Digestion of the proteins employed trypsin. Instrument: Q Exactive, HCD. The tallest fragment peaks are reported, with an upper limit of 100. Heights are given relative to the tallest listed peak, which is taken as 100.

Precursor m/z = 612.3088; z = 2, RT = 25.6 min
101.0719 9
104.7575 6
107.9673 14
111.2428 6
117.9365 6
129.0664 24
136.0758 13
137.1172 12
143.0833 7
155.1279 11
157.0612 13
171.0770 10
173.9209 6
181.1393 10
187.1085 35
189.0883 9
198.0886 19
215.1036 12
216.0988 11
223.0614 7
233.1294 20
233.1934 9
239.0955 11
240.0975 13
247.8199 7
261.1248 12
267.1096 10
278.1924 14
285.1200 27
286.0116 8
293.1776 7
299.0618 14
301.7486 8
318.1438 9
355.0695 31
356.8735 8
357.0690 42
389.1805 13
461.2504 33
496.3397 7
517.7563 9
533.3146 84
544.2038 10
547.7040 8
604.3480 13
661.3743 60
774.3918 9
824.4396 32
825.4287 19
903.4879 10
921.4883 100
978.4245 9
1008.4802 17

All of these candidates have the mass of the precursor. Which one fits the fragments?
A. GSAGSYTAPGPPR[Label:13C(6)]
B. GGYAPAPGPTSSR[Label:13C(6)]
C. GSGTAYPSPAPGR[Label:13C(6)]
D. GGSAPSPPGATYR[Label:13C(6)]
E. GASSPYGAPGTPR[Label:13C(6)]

Choice E, GASSPYGAPGTPR[Label:13C(6)]. Tally of matched b and y ions: 3 for A, 1 for B, 3 for C, 1 for D and 10 for E.

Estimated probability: 0.99
Identified fragments: 101.0719 a2+, 129.0664 b2+, 136.0758 imm(Y), 181.1393 y1+, 198.0886 b3-H2O+, 216.0988 b3+, 233.1294 internal-PY-CO, 261.1248 internal-PY, 278.1924 y2+, 285.1200 b4-H2O+, 318.1438 internal-PYG, 389.1805 internal-PYGA, 461.2504 y9++, 533.3146 y5+, 604.3480 y6+, 661.3743 y7+, 824.4396 y8+, 903.4879 y9-H2O+, 921.4883 y9+